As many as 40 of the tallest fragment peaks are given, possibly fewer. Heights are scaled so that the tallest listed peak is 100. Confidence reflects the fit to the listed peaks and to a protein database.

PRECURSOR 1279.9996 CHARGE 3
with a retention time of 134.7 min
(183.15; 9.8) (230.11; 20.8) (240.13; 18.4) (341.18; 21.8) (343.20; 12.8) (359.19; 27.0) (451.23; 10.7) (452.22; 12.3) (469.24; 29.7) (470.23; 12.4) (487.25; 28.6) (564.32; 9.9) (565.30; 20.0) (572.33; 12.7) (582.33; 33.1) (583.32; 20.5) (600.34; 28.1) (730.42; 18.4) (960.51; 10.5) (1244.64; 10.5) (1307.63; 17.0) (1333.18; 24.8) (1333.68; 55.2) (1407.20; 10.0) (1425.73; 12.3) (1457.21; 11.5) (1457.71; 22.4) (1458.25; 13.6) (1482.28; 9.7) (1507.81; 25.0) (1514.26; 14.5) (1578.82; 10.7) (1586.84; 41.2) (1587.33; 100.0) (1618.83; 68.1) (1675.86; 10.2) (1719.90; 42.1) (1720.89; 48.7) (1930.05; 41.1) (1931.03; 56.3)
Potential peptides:
1. GSITQIPILTM[Oxidation]PGDDITHPIPDLTGYITEGQIVASR isolated at M+2 [good, 90%]
Calculated monoisotopic mass: 3834.9714 Da; Intensity explained: 75%; Protein match: A-type ATP synthase subunit B (atpB, R9T4G3); Protein positions: 298-333; Residues the ladder does not order: G1-T4, P7-L9, T10-M11, P12-H18, P19-I20, P21-D22, L23-I27, T28-E29, G30-R36
Annotation: int. TQ at 230.11, b3-H2O at 240.13, b4-H2O at 341.18, int. ITQ at 343.20, b4 at 359.19, b5-H2O at 469.24, b5 at 487.25, b6-H2O at 582.33, b6-NH3 at 583.32, b6 at 600.34, y7 at 730.42, y9 at 960.51, y25++ at 1333.18, y25++ M+1 at 1333.68, y27++ at 1457.21, y27++ M+1 at 1457.71, y14 at 1507.81, y30-CH4SO++ at 1586.84, y30-CH4SO++ M+1 at 1587.33, y30++ at 1618.83, y16 at 1719.90, y16 M+1 at 1720.89, y18 at 1930.05

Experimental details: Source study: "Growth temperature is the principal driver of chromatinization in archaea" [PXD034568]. Sample details: organism: Methanomassiliicoccus luminyensis; strain: DSM 25720; material: cells; extract: whole cell extract; time: 10 days growth. Digested with trypsin. Acquired on Q Exactive with HCD.